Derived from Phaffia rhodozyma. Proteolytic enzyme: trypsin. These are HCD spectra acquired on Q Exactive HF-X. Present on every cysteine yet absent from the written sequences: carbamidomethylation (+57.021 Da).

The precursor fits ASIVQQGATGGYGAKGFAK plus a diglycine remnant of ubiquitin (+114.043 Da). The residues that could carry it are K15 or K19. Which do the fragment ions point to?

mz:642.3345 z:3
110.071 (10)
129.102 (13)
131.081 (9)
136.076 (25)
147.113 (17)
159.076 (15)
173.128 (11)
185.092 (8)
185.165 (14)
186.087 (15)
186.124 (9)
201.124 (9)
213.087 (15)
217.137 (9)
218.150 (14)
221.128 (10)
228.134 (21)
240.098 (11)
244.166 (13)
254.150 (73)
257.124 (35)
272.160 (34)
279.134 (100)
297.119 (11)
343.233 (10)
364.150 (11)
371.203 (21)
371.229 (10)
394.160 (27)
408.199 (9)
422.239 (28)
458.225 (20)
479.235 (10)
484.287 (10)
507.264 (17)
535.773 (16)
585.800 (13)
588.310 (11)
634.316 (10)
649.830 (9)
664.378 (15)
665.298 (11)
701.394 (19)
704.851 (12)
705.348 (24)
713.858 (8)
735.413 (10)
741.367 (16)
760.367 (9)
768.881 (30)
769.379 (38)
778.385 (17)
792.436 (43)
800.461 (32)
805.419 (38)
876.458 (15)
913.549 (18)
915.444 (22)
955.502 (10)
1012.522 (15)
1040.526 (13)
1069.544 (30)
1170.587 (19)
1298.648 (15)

K15 is the modified position, so the peptide reads ASIVQQGATGGYGAK(+114.04)GFAK. The modification must be on K15, not on K19, to fit y1 at 147.113, y2 at 218.150 and y4 at 422.239.

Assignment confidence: secure
Assigned peaks: y1 +K (147.113), y2 +A (218.150), y4 +GF (422.239), y5 +K(+114.04) (664.378), y6 +A (735.413), y7 +G (792.436), y8 +Y (955.502), y9 +G (1012.522), y10 +G (1069.544), y11 +T (1170.587), y11^2+ (585.800), y13 +GA (1298.648), y13^2+ (649.830), y14^2+ +Q (713.858), b2 +AS (159.076), b3 +I (272.160), b4 +V (371.229), y1-18 (129.102), y2-17 (201.124), y14-18^2+ (704.851), y14-17^2+ (705.348), y15-18^2+ (768.881), y15-17^2+ (769.379), b3-18 (254.150), a2 (131.081), a3 (244.166), a4 (343.233), int QG (186.087), int VQ (228.134), int QQ (257.124), int GAK(+114.04) (371.203), Imm-Y (136.076)